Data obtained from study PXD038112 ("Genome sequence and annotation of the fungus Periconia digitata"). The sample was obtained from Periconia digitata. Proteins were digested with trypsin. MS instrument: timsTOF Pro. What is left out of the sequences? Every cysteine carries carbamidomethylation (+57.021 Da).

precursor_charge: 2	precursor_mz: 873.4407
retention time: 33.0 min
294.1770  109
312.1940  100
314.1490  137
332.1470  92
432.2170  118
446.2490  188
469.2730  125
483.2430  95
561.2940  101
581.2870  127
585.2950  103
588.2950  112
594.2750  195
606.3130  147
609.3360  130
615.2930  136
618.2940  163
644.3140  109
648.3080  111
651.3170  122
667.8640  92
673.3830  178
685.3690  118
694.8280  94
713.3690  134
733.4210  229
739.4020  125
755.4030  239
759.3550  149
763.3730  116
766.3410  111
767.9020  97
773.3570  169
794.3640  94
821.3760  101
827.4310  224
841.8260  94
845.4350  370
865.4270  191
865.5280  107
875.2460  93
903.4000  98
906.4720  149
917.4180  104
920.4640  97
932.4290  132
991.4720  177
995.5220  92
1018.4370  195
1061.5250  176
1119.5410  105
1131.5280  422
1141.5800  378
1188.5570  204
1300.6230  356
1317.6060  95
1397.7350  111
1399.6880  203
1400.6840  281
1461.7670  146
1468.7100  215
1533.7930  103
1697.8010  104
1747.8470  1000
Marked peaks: y7 673.3830; y10 +ACS 991.4720; y12 +GA 1119.5410; b6 469.2730; b10 755.4030; b16 1300.6230; b17 +V 1399.6880; b8-H2O 609.3360; b18-H2O 1468.7100; b17 M+1 1400.6840
Suggested sequence: AVAGAVSAGAACSGGIVSQL
Probability correct: 90%
Formula: C72H124N22O26S
Calculated mass: 1744.8778 Da
Precursor error: -6.3 ppm
Matched intensity: 19%
Species: Periconia digitata
Order taken from the database: A1-V6, S7-A8, G9-A10, A11-S13, G14-I16, S18-L20